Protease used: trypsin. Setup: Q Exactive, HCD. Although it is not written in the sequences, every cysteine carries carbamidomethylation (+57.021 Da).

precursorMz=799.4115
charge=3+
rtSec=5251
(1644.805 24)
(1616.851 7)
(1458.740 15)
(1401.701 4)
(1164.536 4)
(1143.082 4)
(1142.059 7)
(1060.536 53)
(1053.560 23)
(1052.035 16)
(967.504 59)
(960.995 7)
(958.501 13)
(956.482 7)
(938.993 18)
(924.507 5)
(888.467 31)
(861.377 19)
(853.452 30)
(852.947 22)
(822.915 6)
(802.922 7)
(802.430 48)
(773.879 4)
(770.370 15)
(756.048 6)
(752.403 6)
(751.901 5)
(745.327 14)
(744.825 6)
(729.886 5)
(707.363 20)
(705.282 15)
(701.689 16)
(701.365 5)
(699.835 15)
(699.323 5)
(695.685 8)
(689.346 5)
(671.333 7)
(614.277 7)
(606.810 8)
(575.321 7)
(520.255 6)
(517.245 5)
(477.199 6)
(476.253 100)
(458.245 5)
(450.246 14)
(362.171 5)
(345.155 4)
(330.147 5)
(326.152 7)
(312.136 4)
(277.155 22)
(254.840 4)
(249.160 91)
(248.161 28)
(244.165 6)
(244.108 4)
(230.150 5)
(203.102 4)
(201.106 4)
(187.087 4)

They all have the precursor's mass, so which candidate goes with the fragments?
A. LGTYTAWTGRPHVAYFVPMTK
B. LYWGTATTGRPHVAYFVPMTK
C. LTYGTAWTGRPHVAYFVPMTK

It's B: LYWGTATTGRPHVAYFVPMTK. Matched b and y ions by option: 9 for A, 16 for B and 9 for C.

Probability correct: 0.99
Annotation: 203.102 internal-TT, 230.150 y2-H2O, 244.108 internal-WG, 248.161 y2, 249.160 a2, 277.155 b2, 312.136 internal-PMT-H2O, 330.147 internal-PMT, 345.155 internal-WGT, 362.171 y3-NH3, 458.245 y4-H2O, 476.253 y4, 520.255 b4, 575.321 y5, 671.333 b12++, 707.363 y19+++, 751.901 y13++, 752.403 y13++ iso1, 802.430 y14++, 852.947 y15++, 853.452 y15++ iso1, 888.467 y16++, 938.993 y17++, 956.482 y8, 958.501 y18-H2O++, 960.995 b17++, 967.504 y18++, 1052.035 y19-NH3++, 1060.536 y19++, 1142.059 y20++